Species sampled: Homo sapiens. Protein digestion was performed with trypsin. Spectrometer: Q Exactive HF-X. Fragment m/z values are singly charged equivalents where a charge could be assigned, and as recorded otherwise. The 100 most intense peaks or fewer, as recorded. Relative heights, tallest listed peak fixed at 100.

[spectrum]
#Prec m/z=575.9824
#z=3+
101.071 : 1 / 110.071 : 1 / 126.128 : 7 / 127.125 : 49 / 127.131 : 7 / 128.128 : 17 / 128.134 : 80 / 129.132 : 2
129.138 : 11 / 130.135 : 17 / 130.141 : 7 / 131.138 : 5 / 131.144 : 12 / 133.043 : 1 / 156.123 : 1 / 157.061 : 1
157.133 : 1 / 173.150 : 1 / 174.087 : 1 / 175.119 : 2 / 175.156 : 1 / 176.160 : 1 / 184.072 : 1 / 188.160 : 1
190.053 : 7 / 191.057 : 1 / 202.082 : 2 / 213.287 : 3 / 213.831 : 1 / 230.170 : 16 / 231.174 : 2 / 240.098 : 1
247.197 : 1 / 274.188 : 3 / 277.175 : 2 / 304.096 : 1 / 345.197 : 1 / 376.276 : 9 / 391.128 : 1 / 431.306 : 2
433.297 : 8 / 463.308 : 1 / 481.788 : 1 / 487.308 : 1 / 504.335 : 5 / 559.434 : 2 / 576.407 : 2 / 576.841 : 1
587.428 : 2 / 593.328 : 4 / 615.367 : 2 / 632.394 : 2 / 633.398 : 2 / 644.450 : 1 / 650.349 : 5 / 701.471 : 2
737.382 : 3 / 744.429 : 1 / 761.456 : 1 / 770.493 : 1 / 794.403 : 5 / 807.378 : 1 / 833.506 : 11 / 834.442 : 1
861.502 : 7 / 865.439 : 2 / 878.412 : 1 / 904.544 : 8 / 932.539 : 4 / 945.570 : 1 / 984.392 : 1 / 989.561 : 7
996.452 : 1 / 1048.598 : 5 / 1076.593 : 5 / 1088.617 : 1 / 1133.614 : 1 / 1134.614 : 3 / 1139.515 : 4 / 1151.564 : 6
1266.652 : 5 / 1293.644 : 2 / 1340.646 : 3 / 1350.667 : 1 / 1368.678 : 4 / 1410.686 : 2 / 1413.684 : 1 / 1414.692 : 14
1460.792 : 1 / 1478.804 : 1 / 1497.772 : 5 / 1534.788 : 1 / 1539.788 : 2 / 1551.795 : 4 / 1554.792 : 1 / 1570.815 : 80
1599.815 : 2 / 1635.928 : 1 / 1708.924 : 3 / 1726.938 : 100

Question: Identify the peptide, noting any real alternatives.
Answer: [TMT6plex]-K[TMT6plex]GGC[Carbamidomethyl]AGSGC[Carbamidomethyl]GK[TMT6plex] - 0.99

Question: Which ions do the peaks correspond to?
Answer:
y1: 376.276
y2: 433.297
y3: 593.328
y4: 650.349
y5: 737.382
y6: 794.403
y7: 865.439
y10: 1139.515
b1: 587.428
b2: 644.450
b3: 701.471
b4: 861.502
b5: 932.539
b6: 989.561
b7: 1076.593
b8: 1133.614
b9: 1293.644
b10: 1350.667
a1: 559.434
a4: 833.506
a5: 904.544
a7: 1048.598
imm. C(cam): 133.043
cleaved tag: 230.170
reporter: 126.128
reporter: 127.125
reporter: 127.131
reporter: 128.128
reporter: 128.134
reporter: 129.132
reporter: 129.138
reporter: 130.135
reporter: 130.141
reporter: 131.138
reporter: 131.144
cleaved tag 13C: 231.174